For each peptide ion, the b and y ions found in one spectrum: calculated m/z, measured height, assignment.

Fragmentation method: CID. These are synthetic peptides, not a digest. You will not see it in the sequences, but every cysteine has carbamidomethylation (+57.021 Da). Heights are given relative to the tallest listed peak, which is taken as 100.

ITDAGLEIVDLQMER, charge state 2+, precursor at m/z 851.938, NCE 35
304.162 ... 4% y2
330.166 ... 3% b3
401.203 ... 4% b4
435.202 ... 22% y3
458.225 ... 7% b5
502.266 ... 1% y8 2+
563.261 ... 35% y4
571.309 ... 19% b6
623.329 ... 1% y10 2+
651.840 ... 1% y11 2+
676.345 ... 25% y5
687.358 ... 4% y12 2+
700.351 ... 35% b7
744.872 ... 8% y13 2+
791.372 ... 90% y6
795.396 ... 19% y14 2+
813.435 ... 46% b8
890.440 ... 100% y7
912.504 ... 33% b9
1003.524 ... 70% y8
1027.531 ... 17% b10
1132.567 ... 69% y9
1140.615 ... 19% b11
1245.651 ... 11% y10
1268.673 ... 15% b12
1302.672 ... 18% y11
1373.709 ... 6% y12
1399.714 ... 6% b13
1488.736 ... 4% y13
1528.756 ... 5% b14

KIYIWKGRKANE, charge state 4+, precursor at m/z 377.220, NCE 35
121.597 ... 1% b2 2+
148.060 ... 15% y1
225.458 ... 3% y6 3+
242.186 ... 1% b2
259.670 ... 1% b4 2+
262.103 ... 1% y2
268.156 ... 1% y7 3+
278.174 ... 1% b6 3+
297.181 ... 1% b7 3+
309.172 ... 1% y5 2+
330.182 ... 10% y8 3+
333.140 ... 1% y3
337.683 ... 10% y6 2+
349.215 ... 2% b8 3+
352.710 ... 41% b5 2+
367.877 ... 2% y9 3+
391.913 ... 1% b9 3+
401.730 ... 27% y7 2+
405.250 ... 8% b3
416.758 ... 4% b6 2+
422.231 ... 31% y10 3+
445.268 ... 2% b7 2+
459.926 ... 100% y11 3+
494.770 ... 20% y8 2+
518.334 ... 3% b4
523.319 ... 1% b8 2+
551.312 ... 16% y9 2+
587.366 ... 1% b9 2+
632.844 ... 5% y10 2+
674.358 ... 1% y6
679.906 ... 1% b11 2+
689.385 ... 1% y11 2+
704.413 ... 1% b5
802.453 ... 1% y7
832.508 ... 1% b6

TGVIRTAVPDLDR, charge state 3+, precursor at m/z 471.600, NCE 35
159.076 ... 2% b2
175.119 ... 1% y1
202.119 ... 1% y3 2+
258.145 ... 5% b3
259.632 ... 1% y4 2+
264.169 ... 1% b5 2+
290.146 ... 1% y2
308.158 ... 100% y5 2+
314.692 ... 1% b6 2+
350.211 ... 10% b7 2+
357.693 ... 5% y6 2+
371.229 ... 1% b4
393.211 ... 1% y7 2+
399.745 ... 71% b8 2+
403.230 ... 5% y3
443.735 ... 4% y8 2+
448.272 ... 2% b9 2+
505.785 ... 1% b10 2+
518.257 ... 7% y4
521.786 ... 5% y9 2+
527.330 ... 3% b5
562.327 ... 1% b11 2+
578.328 ... 30% y10 2+
615.310 ... 82% y5
619.841 ... 1% b12 2+
627.862 ... 11% y11 2+
628.378 ... 9% b6
656.373 ... 3% y12 2+
699.415 ... 17% b7
714.378 ... 5% y6
785.415 ... 1% y7
798.483 ... 35% b8
886.463 ... 1% y8

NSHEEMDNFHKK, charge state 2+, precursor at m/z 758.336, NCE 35
275.208 ... 5% y2
339.141 ... 4% b3
412.267 ... 5% y3
422.151 ... 1% b7 2+
460.226 ... 1% y7 2+
468.184 ... 10% b4
479.172 ... 1% b8 2+
524.748 ... 1% y8 2+
559.335 ... 5% y4
589.269 ... 3% y9 2+
597.226 ... 11% b5
621.236 ... 4% b10 2+
657.798 ... 100% y10 2+
673.378 ... 32% y5
685.283 ... 33% b11 2+
701.314 ... 17% y11 2+
728.267 ... 9% b6
788.405 ... 9% y6
843.294 ... 25% b7
919.445 ... 15% y7
957.337 ... 4% b8
1048.488 ... 23% y8
1104.405 ... 9% b9
1177.531 ... 20% y9
1241.464 ... 11% b10
1314.590 ... 2% y10
1369.559 ... 2% b11

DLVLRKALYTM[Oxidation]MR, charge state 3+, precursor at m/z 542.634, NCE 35
153.583 ... 1% y2 2+
175.119 ... 2% y1
227.101 ... 2% y3 2+
229.118 ... 24% b2
299.190 ... 3% b5 2+
306.159 ... 1% y2
328.187 ... 11% b3
359.157 ... 3% y5 2+
363.237 ... 1% b6 2+
398.756 ... 14% b7 2+
415.699 ... 3% y6 2+
441.271 ... 12% b4
451.217 ... 3% y7 2+
453.195 ... 11% y3
455.298 ... 14% b8 2+
515.265 ... 50% y8 2+
536.829 ... 24% b9 2+
554.242 ... 28% y4
587.353 ... 2% b10 2+
593.315 ... 9% y9 2+
597.372 ... 3% b5
649.857 ... 59% y10 2+
699.391 ... 100% y11 2+
717.306 ... 38% y5
725.467 ... 14% b6
726.391 ... 7% b12 2+
796.504 ... 6% b7
830.390 ... 11% y6
901.427 ... 5% y7
909.588 ... 4% b8
1029.522 ... 1% y8
1072.651 ... 1% b9
1173.699 ... 1% b10
1185.623 ... 1% y9

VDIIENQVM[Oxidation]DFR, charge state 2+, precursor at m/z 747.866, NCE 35
215.103 ... 1% b2
322.187 ... 24% y2
328.187 ... 20% b3
437.214 ... 26% y3
441.271 ... 14% b4
463.213 ... 1% y7 2+
527.735 ... 1% y8 2+
570.313 ... 29% b5
584.250 ... 62% y4
584.277 ... 62% y9 2+
640.819 ... 27% y10 2+
683.318 ... 36% y5
684.356 ... 20% b6
698.332 ... 3% y11 2+
811.377 ... 18% y6
812.415 ... 20% b7
911.483 ... 16% b8
925.420 ... 100% y7
1054.462 ... 78% y8
1058.519 ... 15% b9
1167.546 ... 21% y9
1173.546 ... 15% b10
1280.630 ... 1% y10
1320.614 ... 16% b11
1395.657 ... 1% y11

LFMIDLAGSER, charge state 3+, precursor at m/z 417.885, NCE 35
175.119 ... 7% y1
196.100 ... 1% y3 2+
224.611 ... 3% y4 2+
260.130 ... 11% y5 2+
261.160 ... 27% b2
304.162 ... 4% y2
316.672 ... 7% y6 2+
374.185 ... 4% y7 2+
391.194 ... 6% y3
392.200 ... 5% b3
448.215 ... 100% y4
496.247 ... 46% y9 2+
505.284 ... 5% b4
519.252 ... 30% y5
569.782 ... 4% y10 2+
620.311 ... 53% b5
632.336 ... 1% y6
733.395 ... 70% b6
747.363 ... 1% y7
804.432 ... 3% b7
860.447 ... 1% y8
861.454 ... 1% b8

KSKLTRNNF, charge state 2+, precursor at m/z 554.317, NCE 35
166.086 ... 3% y1
216.134 ... 10% b2
326.164 ... 3% y5 2+
344.229 ... 12% b3
394.172 ... 6% y3
414.756 ... 3% b7 2+
446.754 ... 100% y7 2+
457.313 ... 46% b4
471.778 ... 26% b8 2+
490.270 ... 50% y8 2+
558.361 ... 5% b5
651.321 ... 66% y5
764.405 ... 54% y6
828.505 ... 6% b7
892.500 ... 51% y7
979.532 ... 51% y8

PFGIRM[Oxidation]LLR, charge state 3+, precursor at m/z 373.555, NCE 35
175.119 ... 2% y1
201.147 ... 1% y3 2+
245.128 ... 7% b2
274.665 ... 1% y4 2+
286.171 ... 2% b5 2+
288.203 ... 1% y2
302.150 ... 1% b3
352.715 ... 100% y5 2+
359.689 ... 1% b6 2+
401.287 ... 1% y3
409.257 ... 1% y6 2+
415.234 ... 1% b4
416.231 ... 1% b7 2+
437.768 ... 78% y7 2+
472.773 ... 1% b8 2+
511.302 ... 75% y8 2+
548.323 ... 1% y4
571.335 ... 1% b5
704.424 ... 1% y5
718.370 ... 1% b6
831.455 ... 1% b7

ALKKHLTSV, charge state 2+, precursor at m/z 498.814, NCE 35
185.128 ... 10% b2
205.118 ... 28% y2
221.163 ... 3% b4 2+
278.658 ... 1% y5 2+
306.166 ... 8% y3
313.223 ... 12% b3
342.706 ... 3% y6 2+
346.234 ... 8% b6 2+
396.758 ... 72% b7 2+
406.753 ... 100% y7 2+
419.250 ... 10% y4
440.274 ... 71% b8 2+
441.318 ... 43% b4
463.295 ... 42% y8 2+
556.309 ... 57% y5
578.377 ... 4% b5
684.404 ... 42% y6
691.461 ... 45% b6
792.509 ... 36% b7
812.499 ... 37% y7
925.583 ... 1% y8

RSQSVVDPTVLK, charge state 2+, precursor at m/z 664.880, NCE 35
244.140 ... 1% b2
260.197 ... 3% y2
329.188 ... 1% b6 2+
359.265 ... 1% y3
372.199 ... 1% b3
386.701 ... 1% b7 2+
435.227 ... 1% b8 2+
435.768 ... 1% y8 2+
459.231 ... 1% b4
460.313 ... 1% y4
479.284 ... 1% y9 2+
485.751 ... 1% b9 2+
535.285 ... 1% b10 2+
543.314 ... 1% y10 2+
557.366 ... 75% y5
558.299 ... 19% b5
591.828 ... 1% b11 2+
657.368 ... 4% b6
672.393 ... 1% y6
772.395 ... 100% b7
869.448 ... 1% b8
870.529 ... 1% y8
957.562 ... 1% y9
970.495 ... 3% b9
1069.564 ... 10% b10
1085.620 ... 1% y10
1172.652 ... 1% y11
1182.648 ... 5% b11